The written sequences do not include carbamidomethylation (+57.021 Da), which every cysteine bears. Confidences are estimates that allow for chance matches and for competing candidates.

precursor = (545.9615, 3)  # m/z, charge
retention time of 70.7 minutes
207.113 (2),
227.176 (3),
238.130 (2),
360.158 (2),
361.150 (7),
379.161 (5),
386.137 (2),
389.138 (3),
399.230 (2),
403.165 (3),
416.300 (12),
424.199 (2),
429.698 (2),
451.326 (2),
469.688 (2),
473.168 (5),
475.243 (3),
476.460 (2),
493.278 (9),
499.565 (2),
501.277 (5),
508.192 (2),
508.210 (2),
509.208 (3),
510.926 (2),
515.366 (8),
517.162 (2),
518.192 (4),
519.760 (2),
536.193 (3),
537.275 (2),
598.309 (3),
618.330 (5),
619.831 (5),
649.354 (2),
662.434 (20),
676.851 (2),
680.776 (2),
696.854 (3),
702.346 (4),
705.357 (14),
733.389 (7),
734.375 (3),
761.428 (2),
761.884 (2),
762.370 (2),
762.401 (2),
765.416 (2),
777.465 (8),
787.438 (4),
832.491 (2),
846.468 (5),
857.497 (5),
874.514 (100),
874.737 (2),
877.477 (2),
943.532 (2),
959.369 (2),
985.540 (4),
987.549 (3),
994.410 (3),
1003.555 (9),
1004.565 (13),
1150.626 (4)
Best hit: ILGDSFEPDFVLKR
Reliability: 0.50
Other contenders: LLGDSFEPDFVLKR - 0.50
Mass alone cannot separate the I and L versions.
Observed mass: 1634.863 Da
What each peak is (first sequence): y3 at 416.300; y4 at 515.366; y5 at 662.434; y6 at 777.465; y7 at 874.514; y8 at 1003.555; y9 at 1150.626; y11^2+ at 676.851; y12^2+ at 705.357; y13^2+ at 761.884; b2 at 227.176; b4 at 399.230; b7 at 762.370; y7-17 at 857.497; y8-18 at 985.540; y8-18^2+ at 493.278; y12-17^2+ at 696.854; a7 at 734.375; PDF internal at 360.158

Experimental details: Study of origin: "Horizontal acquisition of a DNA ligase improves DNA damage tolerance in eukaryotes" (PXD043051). The sample was obtained from Adineta vaga. The sample: material: whole animal soluble protein extract. The digesting enzyme was trypsin. Instrument | timsTOF Pro.